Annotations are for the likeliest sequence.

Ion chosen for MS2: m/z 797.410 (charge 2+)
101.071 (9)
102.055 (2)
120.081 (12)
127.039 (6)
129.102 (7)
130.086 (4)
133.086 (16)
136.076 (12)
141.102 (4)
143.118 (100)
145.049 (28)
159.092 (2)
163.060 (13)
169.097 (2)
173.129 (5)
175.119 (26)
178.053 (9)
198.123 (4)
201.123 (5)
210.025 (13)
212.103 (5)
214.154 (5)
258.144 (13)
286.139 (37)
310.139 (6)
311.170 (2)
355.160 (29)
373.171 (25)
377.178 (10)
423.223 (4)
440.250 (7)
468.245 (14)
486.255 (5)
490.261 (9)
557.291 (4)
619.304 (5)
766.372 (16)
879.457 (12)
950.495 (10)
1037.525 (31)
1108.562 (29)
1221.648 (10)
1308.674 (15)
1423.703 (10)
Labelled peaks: a1 143.118; b2 286.139; y9 1037.525; b3-H2O 355.160; y10 1108.562; y1 175.119; b3 373.171; y6 766.372; y12 1308.674; b4-H2O 468.245; a2 258.144; Imm-F 120.081; y7 879.457; y3 377.178; y13 1423.703; y8 950.495; y11 1221.648; y4 490.261; internal SL-CO 173.129; y5 619.304; internal SL 201.123; b4 486.255; b5 557.291; Imm-E 102.055
Hits:
1. (+57.02)-LDSLASALFEISDR, 85%
Modifications: carbamidomethylation on the N-terminus | Calculated mass: 1592.8046 Da | Explained intensity: 73% | Cleavages seen: 12 of 13 | Neutral mass: 1592.805 Da | Order not fixed by the main ion series: S12-D13

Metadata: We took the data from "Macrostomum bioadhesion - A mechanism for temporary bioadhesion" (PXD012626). The sample analysed here came from Macrostomum lignano. Recorded for this sample: strain: DV1; material: adhesive footprints. Peptides were produced with trypsin as the protease. The measurements used Q Exactive as the mass spectrometer and HCD for fragmentation.